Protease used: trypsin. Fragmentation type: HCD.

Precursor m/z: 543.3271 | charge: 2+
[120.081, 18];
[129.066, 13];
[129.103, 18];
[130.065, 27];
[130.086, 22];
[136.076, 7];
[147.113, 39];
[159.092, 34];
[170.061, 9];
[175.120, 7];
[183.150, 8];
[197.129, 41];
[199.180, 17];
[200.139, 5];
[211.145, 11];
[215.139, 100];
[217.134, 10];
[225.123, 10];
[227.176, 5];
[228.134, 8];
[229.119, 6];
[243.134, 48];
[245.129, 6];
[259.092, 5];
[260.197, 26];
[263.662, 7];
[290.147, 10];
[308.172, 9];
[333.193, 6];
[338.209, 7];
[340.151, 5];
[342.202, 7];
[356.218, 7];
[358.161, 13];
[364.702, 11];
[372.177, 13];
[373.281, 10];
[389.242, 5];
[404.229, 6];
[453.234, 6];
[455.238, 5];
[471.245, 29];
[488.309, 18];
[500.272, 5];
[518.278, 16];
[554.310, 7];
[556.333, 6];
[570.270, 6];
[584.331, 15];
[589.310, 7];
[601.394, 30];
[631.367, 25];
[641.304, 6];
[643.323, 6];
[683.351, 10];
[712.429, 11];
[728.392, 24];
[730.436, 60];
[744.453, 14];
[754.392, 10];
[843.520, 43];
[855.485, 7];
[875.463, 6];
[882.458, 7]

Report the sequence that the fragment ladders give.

Precursor: m/z 543.3271; charge: 2+; neutral mass: 1084.640 Da.

Take water plus a proton (19.018) as the start and read the y series from the C-terminus:
y1 147.113: +128.095 = K
y2 260.197: +113.084 = L/I
y3 373.281: +113.084 = L/I
y4 488.309: +115.028 = D
y5 601.394: +113.085 = L/I
y6 730.436: +129.042 = E
y7 843.520: +113.084 = L/I
How far from the last y ion to MH+? 242.13 = a gap, perhaps E + L/I, or K + N

Take a proton (1.007) as the start and read the b series from the N-terminus:
b2 243.134: +242.127 = a gap, perhaps E + L/I, or K + N
b3 356.218: +113.084 = L/I

What the steps support is {242.127}LELDLLK; they leave the rest open. Mass does not tell L from I, so L stands for either.

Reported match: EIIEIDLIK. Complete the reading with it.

The gap of 242.127 is EI, calculated 242.127.
Calculated mass 1084.638 Da; observed 1084.640 Da.

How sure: 0.99
Fragment annotation:
mz,ion
129.103,y(1)-H2O+
130.086,y(1)-NH3+
147.113,y(1)+
199.180,internal-II-CO
215.139,a(2)+
225.123,b(2)-H2O+
227.176,internal-II
229.119,internal-ID
243.134,b(2)+
260.197,y(2)+
338.209,b(3)-H2O+
340.151,internal-EID-H2O
342.202,internal-IDL
356.218,b(3)+
358.161,internal-EID
373.281,y(3)+
471.245,internal-IEID
488.309,y(4)+
601.394,y(5)+
712.429,y(6)-H2O+
730.436,y(6)+
843.520,y(7)+
Further peaks fit a co-eluting peptide: IGHFVEAQILEELK (3+), giving b(3)+ 308.172, y(3)+ 389.242, b(4)+ 455.238, b(5)+ 554.310, y(5)+ 631.367, b(6)+ 683.351, y(6)+ 744.453, b(7)+ 754.392